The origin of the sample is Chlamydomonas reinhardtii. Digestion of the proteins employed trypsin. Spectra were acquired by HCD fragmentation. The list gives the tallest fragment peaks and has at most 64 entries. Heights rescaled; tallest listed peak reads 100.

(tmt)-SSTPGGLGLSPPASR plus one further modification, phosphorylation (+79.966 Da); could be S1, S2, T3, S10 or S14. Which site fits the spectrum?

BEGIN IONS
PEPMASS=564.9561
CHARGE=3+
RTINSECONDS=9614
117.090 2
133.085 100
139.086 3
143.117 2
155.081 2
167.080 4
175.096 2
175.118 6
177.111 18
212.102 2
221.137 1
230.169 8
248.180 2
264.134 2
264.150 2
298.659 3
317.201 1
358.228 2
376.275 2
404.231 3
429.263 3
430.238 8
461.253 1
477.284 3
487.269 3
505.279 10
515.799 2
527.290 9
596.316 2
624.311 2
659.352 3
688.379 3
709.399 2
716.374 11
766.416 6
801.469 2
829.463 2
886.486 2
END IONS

Compatible with y5++ at 264.150, y4 at 430.238 and y5 at 527.290: S10. Not compatible: S14. Ion(s) b3 at 505.279, b5 at 659.352 and b6 at 716.374: match for S10, no match for T3. Take b2 at 404.231, b3 at 505.279 and b6 at 716.374: this evidence fits S10 and not S2. Localized to S10: (tmt)-SSTPGGLGLS(ph)PPASR.

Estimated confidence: 0.99
Peak identities: y1 = 175.118, internal PGG = 212.102, intact tag = 230.169, y5++ = 264.150, y6-H3PO4++ = 298.659, b1 = 317.201, b2 = 404.231, y4 = 430.238, a3 = 477.284, b3-H2O = 487.269, b3 = 505.279, y5 = 527.290, y6-H3PO4 = 596.316, b5 = 659.352, a6 = 688.379, y7-H3PO4 = 709.399, b6 = 716.374, y8-H3PO4 = 766.416, b7 = 829.463, b8 = 886.486